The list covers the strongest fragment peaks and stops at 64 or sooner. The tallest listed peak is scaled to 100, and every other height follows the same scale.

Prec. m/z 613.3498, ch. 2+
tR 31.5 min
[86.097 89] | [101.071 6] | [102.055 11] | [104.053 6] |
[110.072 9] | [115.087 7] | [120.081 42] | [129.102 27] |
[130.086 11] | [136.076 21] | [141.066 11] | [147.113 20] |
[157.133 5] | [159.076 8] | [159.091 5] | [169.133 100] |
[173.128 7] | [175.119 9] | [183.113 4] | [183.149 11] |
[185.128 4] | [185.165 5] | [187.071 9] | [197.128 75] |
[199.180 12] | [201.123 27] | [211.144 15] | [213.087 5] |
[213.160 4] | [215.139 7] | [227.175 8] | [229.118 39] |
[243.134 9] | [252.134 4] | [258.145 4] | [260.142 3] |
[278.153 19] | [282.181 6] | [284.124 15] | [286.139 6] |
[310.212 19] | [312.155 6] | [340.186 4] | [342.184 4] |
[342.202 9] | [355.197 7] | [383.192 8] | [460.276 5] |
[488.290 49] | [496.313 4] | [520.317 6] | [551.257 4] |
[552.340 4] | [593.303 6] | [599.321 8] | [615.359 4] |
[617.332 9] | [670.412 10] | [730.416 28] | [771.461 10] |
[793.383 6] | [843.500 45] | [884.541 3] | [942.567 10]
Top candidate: ADPVLLEPIMK (confidence 0.99)
PTMs: none; Molecular formula: C56H96N12O16S; Precursor error: +5.1 ppm; Explained intensity: 45%; Protein: Elongation factor G (fusA, A0AAI9K5W8); Residues whose order the peaks leave open: A1-D2, P8-I9
Peak annotations:
[86.097 89] (immonium L/I) | [101.071 6] (?) | [102.055 11] (immonium E) | [104.053 6] (immonium M) |
[110.072 9] (?) | [115.087 7] (?) | [120.081 42] (?) | [129.102 27] (y(1)-18) |
[130.086 11] (y(1)-17) | [136.076 21] (?) | [141.066 11] (?) | [147.113 20] (y(1)) |
[157.133 5] (?) | [159.076 8] (a(2)) | [159.091 5] (?) | [169.133 100] (?) |
[173.128 7] (?) | [175.119 9] (?) | [183.113 4] (?) | [183.149 11] (?) |
[185.128 4] (?) | [185.165 5] (?) | [187.071 9] (b(2)) | [197.128 75] (?) |
[199.180 12] (?) | [201.123 27] (?) | [211.144 15] (?) | [213.087 5] (?) |
[213.160 4] (?) | [215.139 7] (?) | [227.175 8] (?) | [229.118 39] (?) |
[243.134 9] (?) | [252.134 4] (?) | [258.145 4] (?) | [260.142 3] (y(2)-18) |
[278.153 19] (y(2)) | [282.181 6] (?) | [284.124 15] (b(3)) | [286.139 6] (?) |
[310.212 19] (int. PVL) | [312.155 6] (int. DPV) | [340.186 4] (int. LEP) | [342.184 4] (int. PIM) |
[342.202 9] (?) | [355.197 7] (a(4)) | [383.192 8] (b(4)) | [460.276 5] (?) |
[488.290 49] (y(4)) | [496.313 4] (?) | [520.317 6] (y(9)^2) | [551.257 4] (?) |
[552.340 4] (int. PVLLE) | [593.303 6] (?) | [599.321 8] (y(5)-18) | [615.359 4] (?) |
[617.332 9] (y(5)) | [670.412 10] (?) | [730.416 28] (y(6)) | [771.461 10] (?) |
[793.383 6] (?) | [843.500 45] (y(7)) | [884.541 3] (?) | [942.567 10] (y(8))

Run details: The proteins had been digested by trypsin. The peptide ions were fragmented by HCD; the mass spectrometer was Q Exactive.